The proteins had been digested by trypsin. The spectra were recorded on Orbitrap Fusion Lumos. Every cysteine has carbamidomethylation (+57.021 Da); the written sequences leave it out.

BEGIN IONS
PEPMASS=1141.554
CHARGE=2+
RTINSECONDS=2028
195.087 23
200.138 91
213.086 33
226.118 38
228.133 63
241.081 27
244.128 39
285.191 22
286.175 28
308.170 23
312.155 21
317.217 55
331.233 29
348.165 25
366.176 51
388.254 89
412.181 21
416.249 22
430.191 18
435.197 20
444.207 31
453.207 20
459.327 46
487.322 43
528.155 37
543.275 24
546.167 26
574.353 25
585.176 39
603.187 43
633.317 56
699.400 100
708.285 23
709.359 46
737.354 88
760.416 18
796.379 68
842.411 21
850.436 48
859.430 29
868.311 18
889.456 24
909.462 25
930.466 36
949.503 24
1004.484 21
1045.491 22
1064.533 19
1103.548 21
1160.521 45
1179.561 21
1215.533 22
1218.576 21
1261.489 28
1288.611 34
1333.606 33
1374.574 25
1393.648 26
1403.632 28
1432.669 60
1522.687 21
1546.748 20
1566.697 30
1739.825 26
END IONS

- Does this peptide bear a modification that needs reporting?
  No modification to report.

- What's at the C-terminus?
  Lysine, K.

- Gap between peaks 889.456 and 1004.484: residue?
  The difference is 115.028, which corresponds to aspartate (D), residue mass 115.027.

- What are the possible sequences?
  NITDVGHIVDDVDEGEDKIAK [99%]

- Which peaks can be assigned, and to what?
  a2 200.138
b2 228.133
internal GHI 308.170
b3-NH3 312.155
y3 331.233
internal GEDK 430.191
b4 444.207
y4 459.327
b5 543.275
y5 574.353
a7 709.359
b7 737.354
y7 760.416
b8 850.436
y8 889.456
b9 949.503
y9 1004.484
b10 1064.533
y10 1103.548
b11 1179.561
y11 1218.576
y12 1333.606
b13 1393.648
y13 1432.669
b14 1522.687
y16 1739.825

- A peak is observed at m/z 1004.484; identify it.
  That peak, m/z 1004.484, is y9: the last 9 residues (DEGEDKIAK), charge 1+.

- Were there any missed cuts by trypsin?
  Count: 1. Location: after K18.

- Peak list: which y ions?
  y3, y4, y5, y7, y8, y9, y10, y11, y12, y13 and y16.